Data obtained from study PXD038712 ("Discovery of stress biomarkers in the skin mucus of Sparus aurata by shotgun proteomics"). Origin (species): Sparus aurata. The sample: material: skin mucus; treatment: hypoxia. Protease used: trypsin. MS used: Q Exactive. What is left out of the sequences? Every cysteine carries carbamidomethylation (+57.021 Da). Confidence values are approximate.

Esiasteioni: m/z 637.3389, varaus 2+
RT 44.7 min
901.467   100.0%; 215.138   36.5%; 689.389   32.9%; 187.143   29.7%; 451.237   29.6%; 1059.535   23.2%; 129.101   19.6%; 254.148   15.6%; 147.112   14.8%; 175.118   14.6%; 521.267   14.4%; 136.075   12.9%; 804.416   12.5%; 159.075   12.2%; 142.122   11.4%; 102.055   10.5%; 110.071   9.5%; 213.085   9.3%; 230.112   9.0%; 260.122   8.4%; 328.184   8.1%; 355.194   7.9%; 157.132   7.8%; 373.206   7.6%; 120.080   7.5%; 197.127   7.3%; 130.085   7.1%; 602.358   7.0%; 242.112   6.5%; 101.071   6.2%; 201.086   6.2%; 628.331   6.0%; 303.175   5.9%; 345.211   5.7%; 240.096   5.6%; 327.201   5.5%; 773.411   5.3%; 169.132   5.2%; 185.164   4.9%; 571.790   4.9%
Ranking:
1) LTGTPDSSLVQR, probability 99%
Mass error: -3.2 ppm | Share of listed intensity explained: 73% | Bond coverage: 7 of 11 | Measured neutral mass: 1272.663 Da
Identified fragments: immonium Q = 101.071 | int(TG) = 159.075 | y1 = 175.118 | a2 = 187.143 | b2-H2O = 197.127 | int(PD) = 213.085 | b2 = 215.138 | int(TGT-H2O) = 242.112 | b3-H2O = 254.148 | int(TGT) = 260.122 | y2 = 303.175 | a4 = 345.211 | b4-H2O = 355.194 | b4 = 373.206 | y8^2 = 451.237 | y10-H2O^2 = 521.267 | y11-H2O^2 = 571.790 | y5 = 602.358 | parent-H2O^2 = 628.331 | y6 = 689.389 | y7 = 804.416 | y8 = 901.467 | y10 = 1059.535